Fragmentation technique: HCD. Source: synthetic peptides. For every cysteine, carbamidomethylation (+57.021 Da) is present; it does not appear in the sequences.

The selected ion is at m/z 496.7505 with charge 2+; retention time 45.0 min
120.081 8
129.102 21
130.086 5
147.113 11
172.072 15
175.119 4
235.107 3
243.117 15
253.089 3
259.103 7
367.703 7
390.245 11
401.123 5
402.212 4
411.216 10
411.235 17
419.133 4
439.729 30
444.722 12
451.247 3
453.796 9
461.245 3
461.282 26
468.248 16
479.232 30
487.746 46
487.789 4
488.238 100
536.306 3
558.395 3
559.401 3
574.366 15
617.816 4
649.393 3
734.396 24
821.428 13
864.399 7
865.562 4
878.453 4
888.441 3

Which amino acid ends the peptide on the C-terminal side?
Lysine, i.e. K.

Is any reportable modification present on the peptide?
Modifications to report: none.

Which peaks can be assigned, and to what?
y1 +K at 147.113, y3 +SR at 390.245, y4 +A at 461.282, y5 +L at 574.366, y6 +C at 734.396, y6^2 at 367.703, y7 +S at 821.428, y7^2 at 411.216, y8 +G at 878.453, y8^2 at 439.729, b2 +NG at 172.072, b3 +S at 259.103, b4 +C at 419.133, y1-18 at 129.102, y1-17 at 130.086, y7-18^2 at 402.212, b4-18 at 401.123, precursor-18^2 at 487.746, precursor-17^2 at 488.238

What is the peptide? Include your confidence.
#1 NGSCLASRK: 99%

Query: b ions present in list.
b2, b3 and b4.